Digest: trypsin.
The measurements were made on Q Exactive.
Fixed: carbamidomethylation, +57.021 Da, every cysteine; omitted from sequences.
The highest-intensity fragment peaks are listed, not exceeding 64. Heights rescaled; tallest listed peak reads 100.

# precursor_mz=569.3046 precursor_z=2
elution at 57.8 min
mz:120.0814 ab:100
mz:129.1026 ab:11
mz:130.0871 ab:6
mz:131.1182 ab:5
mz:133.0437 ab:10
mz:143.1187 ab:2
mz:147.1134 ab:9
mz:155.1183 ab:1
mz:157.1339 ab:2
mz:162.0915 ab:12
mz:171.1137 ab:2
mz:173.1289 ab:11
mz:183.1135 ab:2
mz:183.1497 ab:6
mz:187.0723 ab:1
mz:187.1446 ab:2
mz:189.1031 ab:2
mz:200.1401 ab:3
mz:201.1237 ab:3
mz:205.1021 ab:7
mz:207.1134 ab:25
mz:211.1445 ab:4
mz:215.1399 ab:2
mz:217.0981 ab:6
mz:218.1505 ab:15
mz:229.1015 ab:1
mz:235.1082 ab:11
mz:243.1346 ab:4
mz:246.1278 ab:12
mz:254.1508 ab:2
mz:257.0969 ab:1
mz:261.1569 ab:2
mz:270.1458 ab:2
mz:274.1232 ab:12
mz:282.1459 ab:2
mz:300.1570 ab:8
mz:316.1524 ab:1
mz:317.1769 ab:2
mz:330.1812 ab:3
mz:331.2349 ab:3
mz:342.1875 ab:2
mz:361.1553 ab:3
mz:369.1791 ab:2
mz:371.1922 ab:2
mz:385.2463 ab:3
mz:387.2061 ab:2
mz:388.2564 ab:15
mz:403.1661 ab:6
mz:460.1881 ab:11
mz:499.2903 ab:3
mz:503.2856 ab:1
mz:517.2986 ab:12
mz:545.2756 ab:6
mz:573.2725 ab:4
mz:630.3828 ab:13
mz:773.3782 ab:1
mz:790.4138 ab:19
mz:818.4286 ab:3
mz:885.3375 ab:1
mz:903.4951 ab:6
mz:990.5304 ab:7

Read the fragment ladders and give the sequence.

The precursor appears at m/z 569.3046 with charge 2+; its neutral mass is 1136.595 Da.

y ladder from the C-terminus, baseline water + proton = 19.018:
y1 147.1134: +128.0956 = K
y2 218.1505: +71.0371 = A
y3 331.2349: +113.0844 = L/I
y4 388.2564: +57.0215 = G
y5 517.2986: +129.0422 = E
y6 630.3828: +113.0842 = L/I
y7 790.4138: +160.0310 = C(+57.02)
y8 903.4951: +113.0813 = L/I
y9 990.5304: +87.0353 = S
Difference between MH+ and the last y ion: 147.07 = F

Matched to FSLCLEGIAK, 1136.590 Da calc. The mass differences alone cannot distinguish L from I.

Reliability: 0.99
Ion assignments:
120.0814  imm F
207.1134  a2
790.4138  y7
218.1505  y2
388.2564  y4
630.3828  y6
274.1232  int. LC
517.2986  y5
246.1278  int. LC-CO
129.1026  y1-H2O
235.1082  b2
460.1881  int. CLEG
133.0437  imm C(cam)
147.1134  y1
300.1570  int. LEG
990.5304  y9
130.0871  y1-NH3
217.0981  b2-H2O
403.1661  int. CLE
903.4951  y8
243.1346  int. LE
499.2903  y5-H2O
201.1237  y2-NH3
330.1812  b3-H2O
331.2349  y3
200.1401  y2-H2O
361.1553  int. SLC
387.2061  int. LCL
371.1922  int. EGIA
215.1399  int. LE-CO
282.1459  int. LEG-H2O
143.1187  int. GI-CO
171.1137  int. GI
187.0723  int. EG